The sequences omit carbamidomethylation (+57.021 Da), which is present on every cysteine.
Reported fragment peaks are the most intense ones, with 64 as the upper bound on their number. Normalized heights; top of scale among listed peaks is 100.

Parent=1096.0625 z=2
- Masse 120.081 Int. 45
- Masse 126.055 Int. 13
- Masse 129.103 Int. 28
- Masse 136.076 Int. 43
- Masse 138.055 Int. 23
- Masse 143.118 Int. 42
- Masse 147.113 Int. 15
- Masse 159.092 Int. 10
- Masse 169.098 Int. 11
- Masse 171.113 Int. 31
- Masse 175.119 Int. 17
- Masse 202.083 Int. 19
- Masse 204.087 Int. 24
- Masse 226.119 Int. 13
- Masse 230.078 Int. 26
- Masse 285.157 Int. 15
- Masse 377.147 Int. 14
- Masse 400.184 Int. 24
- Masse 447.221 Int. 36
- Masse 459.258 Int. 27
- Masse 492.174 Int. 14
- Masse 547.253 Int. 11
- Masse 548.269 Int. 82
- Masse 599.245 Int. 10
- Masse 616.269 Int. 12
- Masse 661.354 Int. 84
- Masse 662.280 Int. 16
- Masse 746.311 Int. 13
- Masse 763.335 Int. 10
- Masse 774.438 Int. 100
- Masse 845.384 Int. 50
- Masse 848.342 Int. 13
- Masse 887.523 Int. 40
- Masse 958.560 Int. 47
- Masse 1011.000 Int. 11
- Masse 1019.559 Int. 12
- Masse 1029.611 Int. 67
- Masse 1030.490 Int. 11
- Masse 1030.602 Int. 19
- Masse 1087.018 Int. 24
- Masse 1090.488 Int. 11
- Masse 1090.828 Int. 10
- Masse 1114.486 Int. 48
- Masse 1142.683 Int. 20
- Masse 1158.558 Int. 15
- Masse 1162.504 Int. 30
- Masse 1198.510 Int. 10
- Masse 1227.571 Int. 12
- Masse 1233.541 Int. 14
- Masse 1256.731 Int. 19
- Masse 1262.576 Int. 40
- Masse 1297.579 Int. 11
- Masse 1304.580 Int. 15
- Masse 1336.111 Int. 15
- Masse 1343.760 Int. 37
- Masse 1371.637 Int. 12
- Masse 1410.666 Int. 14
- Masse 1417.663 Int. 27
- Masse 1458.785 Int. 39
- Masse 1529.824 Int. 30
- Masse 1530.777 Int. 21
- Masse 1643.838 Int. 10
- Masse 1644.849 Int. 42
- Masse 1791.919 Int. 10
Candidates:
#1 AVNDFDADSNIAAIIITGNEK - firm, 99%
Mass error: +13.7 ppm; Intensity explained: 62%; Backbone bonds with an ion: 17 of 20; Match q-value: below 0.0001; Neutral mass: 2190.110 Da; Order taken from the database: A1-V2, G18-E20
Identified fragments: 147.113 y1; 447.221 y4; 548.269 y5; 661.354 y6; 774.438 y7; 887.523 y8; 958.560 y9; 1142.683 y11; 1256.731 y12; 1343.760 y13; 1458.785 y14; 1529.824 y15; 1644.849 y16; 1791.919 y17; 1011.000 y19++; 171.113 b2; 285.157 b3; 400.184 b4; 547.253 b5; 662.280 b6; 848.342 b8; 1162.504 b11; 1233.541 b12; 1304.580 b13; 1417.663 b14; 1643.838 b16; 129.103 y1-H2O; 143.118 a2; 202.083 SN internal; 230.078 ND internal; 377.147 NDF internal; 492.174 NDFD internal; 120.081 imm F

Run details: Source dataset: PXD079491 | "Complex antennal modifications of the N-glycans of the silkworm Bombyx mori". This sample is of Bombyx mori origin. Silkworm proteins, HILIC-enriched and trypsin-digested in solution (or gel bands in-gel digested), run on an Ultimate 3000 nano-HPLC with PepMap precolumn and a Q Exactive HF by LC-MS/MS. Recorded for this sample: extract: HILIC glycopeptide enrichment, trypsin in-solution digest. The digestion used trypsin. Acquisition: HCD on Q Exactive HF.